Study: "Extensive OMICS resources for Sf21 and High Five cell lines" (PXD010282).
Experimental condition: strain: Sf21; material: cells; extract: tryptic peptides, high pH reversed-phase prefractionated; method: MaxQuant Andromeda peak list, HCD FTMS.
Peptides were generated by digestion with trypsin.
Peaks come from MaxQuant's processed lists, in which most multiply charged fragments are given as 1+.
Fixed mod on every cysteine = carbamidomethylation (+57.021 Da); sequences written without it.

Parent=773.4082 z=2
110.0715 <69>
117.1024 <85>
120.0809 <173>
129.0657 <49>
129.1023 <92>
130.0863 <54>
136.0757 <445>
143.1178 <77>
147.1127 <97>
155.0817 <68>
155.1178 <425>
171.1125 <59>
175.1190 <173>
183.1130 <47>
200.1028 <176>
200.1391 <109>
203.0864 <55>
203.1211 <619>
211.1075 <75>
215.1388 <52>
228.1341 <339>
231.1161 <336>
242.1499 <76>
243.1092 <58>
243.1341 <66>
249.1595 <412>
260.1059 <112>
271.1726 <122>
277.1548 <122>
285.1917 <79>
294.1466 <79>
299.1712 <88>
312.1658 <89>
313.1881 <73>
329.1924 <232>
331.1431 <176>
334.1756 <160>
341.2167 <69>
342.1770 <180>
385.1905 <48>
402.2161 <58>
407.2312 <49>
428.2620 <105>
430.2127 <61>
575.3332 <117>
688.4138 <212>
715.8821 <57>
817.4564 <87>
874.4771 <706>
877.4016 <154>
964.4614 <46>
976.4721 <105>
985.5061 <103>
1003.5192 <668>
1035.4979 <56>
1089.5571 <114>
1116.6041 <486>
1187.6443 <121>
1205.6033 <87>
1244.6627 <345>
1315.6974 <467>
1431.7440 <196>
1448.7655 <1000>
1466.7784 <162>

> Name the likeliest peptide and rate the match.
  VMAGALEGELFVGPR - very strong

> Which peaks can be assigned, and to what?
120.08 imm. F
129.07 internal AG
155.08 internal GP
175.12 y1
200.10 internal AGA
203.09 internal MA
203.12 a2
215.14 internal LE-CO
231.12 b2
242.15 internal GAL
243.13 internal LE
260.11 internal MAG
312.17 y3-NH3
313.19 internal AGAL
329.19 y3
331.14 internal MAGA
402.22 a5
428.26 y4
430.21 b5
575.33 y5
688.41 y6
817.46 y7
874.48 y8
985.51 y9-H2O
1003.52 y9
1116.60 y10
1187.64 y11
1244.66 y12
1315.70 y13

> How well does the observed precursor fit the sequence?
Against the calculated m/z of 773.4083, the error is -0.2 ppm.

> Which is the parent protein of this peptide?
Beta-centractin (LOC118278720, A0A9R0F3Y1, Spodoptera frugiperda), residues 47 to 61; it is shared, with other genes numbering 2.

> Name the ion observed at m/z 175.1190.
For m/z 175.1190, the assignment is y1: the last residue (R), charge 1+.

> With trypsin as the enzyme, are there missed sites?
None were missed.